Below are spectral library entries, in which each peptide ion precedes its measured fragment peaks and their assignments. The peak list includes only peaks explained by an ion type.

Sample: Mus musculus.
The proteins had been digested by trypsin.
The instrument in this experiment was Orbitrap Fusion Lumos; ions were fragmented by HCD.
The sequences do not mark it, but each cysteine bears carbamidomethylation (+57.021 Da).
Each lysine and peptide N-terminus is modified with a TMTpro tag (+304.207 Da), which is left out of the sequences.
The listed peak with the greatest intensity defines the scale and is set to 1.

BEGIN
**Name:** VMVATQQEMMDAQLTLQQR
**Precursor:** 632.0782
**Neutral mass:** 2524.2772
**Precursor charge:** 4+
m/z          I(rel)       Ion
101.071      0.205        imm(Q)
104.053      0.143        imm(M)
175.119      0.293        y1
230.114      0.143        int(TQ)
240.098      0.135        int(QE-18)
247.075      0.098        int(MD)
258.109      0.180        int(QE)
303.178      0.129        y2
404.283      0.340        b1
431.236      0.309        y3
535.324      0.709        b2
544.321      0.439        y4
634.392      0.830        b3
645.368      1.000        y5
705.430      0.697        b4
758.453      0.586        y6
788.467      0.083        b5-18
806.479      0.225        b5
869.487      0.111        y7-17
916.522      0.088        b6-18
934.540      0.146        b6
957.547      0.147        y8
1072.576     0.141        y9
1203.620     0.083        y10
END
Reliability: confident, 99%

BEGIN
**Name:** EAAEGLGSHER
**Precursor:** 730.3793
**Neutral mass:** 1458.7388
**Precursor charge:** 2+
m/z          I(rel)       Ion
110.071      0.179        imm(H)
112.087      0.277        imm(R-17)
175.119      0.670        y1
305.214      0.233        whole tag
357.177      0.302        int(EGLG)
406.261      0.169        a1
424.194      0.136        y3-17
434.257      0.506        b1
441.220      0.172        y3
505.294      0.192        b2
528.253      0.143        y4
568.252      0.119        y5-17
576.330      0.143        b3
578.798      0.090        b9^2
585.273      0.104        y5
677.379      0.114        a4
705.377      0.148        b4
721.374      0.284        precursor-18^2
721.867      0.470        precursor-17^2
738.351      0.157        y7-17
755.380      0.725        y7
762.396      0.204        b5
875.470      0.108        b6
932.504      0.145        b7
955.462      0.391        y9
1019.531     0.129        b8
1026.497     1.000        y10
END
Reliability: confident, 99%

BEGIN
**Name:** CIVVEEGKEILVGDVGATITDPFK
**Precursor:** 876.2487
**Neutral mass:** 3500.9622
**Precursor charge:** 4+
m/z          I(rel)       Ion
348.224      0.126        y3^2
451.321      0.298        y1
578.331      0.111        b2
598.392      0.271        y2
619.375      0.092        int(EGK)
677.400      0.185        b3
695.442      1.000        y3
762.445      0.153        b8^2
776.468      0.135        b4
810.468      0.113        y4
826.963      0.253        b9^2
827.465      0.304        b9^2 iso1
883.507      0.279        b10^2
884.005      0.338        b10^2 iso1
911.518      0.260        y5
940.045      0.387        b11^2
989.574      0.089        b12^2
1075.605     0.226        b14^2
1076.105     0.365        b14^2 iso1
1231.189     0.092        b18-17^2
END
Reliability: confident, 99%

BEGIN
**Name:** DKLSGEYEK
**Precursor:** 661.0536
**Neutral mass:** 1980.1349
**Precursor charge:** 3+
m/z          I(rel)       Ion
136.076      0.259        imm(Y)
305.215      0.709        whole tag
420.241      0.539        b1
426.775      0.217        b2^2
451.320      1.000        y1
483.317      0.199        b3^2
526.834      0.214        b4^2
580.365      0.335        y2
619.866      0.472        b6^2
655.049      0.223        precursor-18^3
743.429      0.487        y3
765.921      0.242        b8^2
781.456      0.321        y8^2
872.471      0.142        y4
929.493      0.337        y5
1016.524     0.506        y6
1129.611     0.165        y7
END
Reliability: confident, 99%